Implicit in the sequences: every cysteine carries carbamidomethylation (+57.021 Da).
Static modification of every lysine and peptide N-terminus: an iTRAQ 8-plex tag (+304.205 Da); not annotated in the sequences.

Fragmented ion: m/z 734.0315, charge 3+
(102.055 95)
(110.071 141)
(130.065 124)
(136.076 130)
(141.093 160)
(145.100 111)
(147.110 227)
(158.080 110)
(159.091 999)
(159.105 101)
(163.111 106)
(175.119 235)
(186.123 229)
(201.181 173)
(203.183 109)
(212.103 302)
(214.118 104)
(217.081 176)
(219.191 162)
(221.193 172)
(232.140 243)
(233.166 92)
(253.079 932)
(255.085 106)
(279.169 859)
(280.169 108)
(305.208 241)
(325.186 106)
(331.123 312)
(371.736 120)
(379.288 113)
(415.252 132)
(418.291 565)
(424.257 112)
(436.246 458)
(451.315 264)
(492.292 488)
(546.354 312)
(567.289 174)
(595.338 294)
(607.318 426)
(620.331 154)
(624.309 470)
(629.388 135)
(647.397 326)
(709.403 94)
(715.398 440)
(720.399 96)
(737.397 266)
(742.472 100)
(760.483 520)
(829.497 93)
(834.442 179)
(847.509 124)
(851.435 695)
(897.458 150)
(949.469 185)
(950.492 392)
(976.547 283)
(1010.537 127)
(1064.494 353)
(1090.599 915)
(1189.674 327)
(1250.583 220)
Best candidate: MMGLNVWDDNIDFIGR - very strong
Mods: only the fixed ones; Precursor error: -1.5 ppm; Explained intensity: 35%; Bonds covered: 14 of 15; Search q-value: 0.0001; Cleavage: one end was not made by the enzyme; Stretches of unproven order: F13-I14
Ions assigned:
(102.055 95) = ?
(110.071 141) = ?
(130.065 124) = ?
(136.076 130) = ?
(141.093 160) = ?
(145.100 111) = ?
(147.110 227) = ?
(158.080 110) = ?
(159.091 999) = imm W
(159.105 101) = ?
(163.111 106) = ?
(175.119 235) = y1
(186.123 229) = ?
(201.181 173) = ?
(203.183 109) = ?
(212.103 302) = ?
(214.118 104) = ?
(217.081 176) = ?
(219.191 162) = ?
(221.193 172) = ?
(232.140 243) = y2
(233.166 92) = ?
(253.079 932) = ?
(255.085 106) = ?
(279.169 859) = ?
(280.169 108) = ?
(305.208 241) = ?
(325.186 106) = ?
(331.123 312) = ?
(371.736 120) = ?
(379.288 113) = ?
(415.252 132) = ?
(418.291 565) = ?
(424.257 112) = ?
(436.246 458) = b1
(451.315 264) = ?
(492.292 488) = y4
(546.354 312) = ?
(567.289 174) = b2
(595.338 294) = ?
(607.318 426) = y5
(620.331 154) = ?
(624.309 470) = b3
(629.388 135) = ?
(647.397 326) = ?
(709.403 94) = a4
(715.398 440) = ?
(720.399 96) = y6
(737.397 266) = b4
(742.472 100) = ?
(760.483 520) = ?
(829.497 93) = ?
(834.442 179) = y7
(847.509 124) = ?
(851.435 695) = b5
(897.458 150) = ?
(949.469 185) = y8
(950.492 392) = b6
(976.547 283) = ?
(1010.537 127) = ?
(1064.494 353) = y9
(1090.599 915) = ?
(1189.674 327) = ?
(1250.583 220) = y10

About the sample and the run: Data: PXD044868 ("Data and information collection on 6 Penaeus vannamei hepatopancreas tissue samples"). The analysed material came from Penaeus vannamei. Sample conditions: material: hepatopancreas; treatment: white spot syndrome virus infection; time: 12 h post infection. The proteins underwent trypsin digestion. Tandem mass spectra were obtained on Q Exactive HF.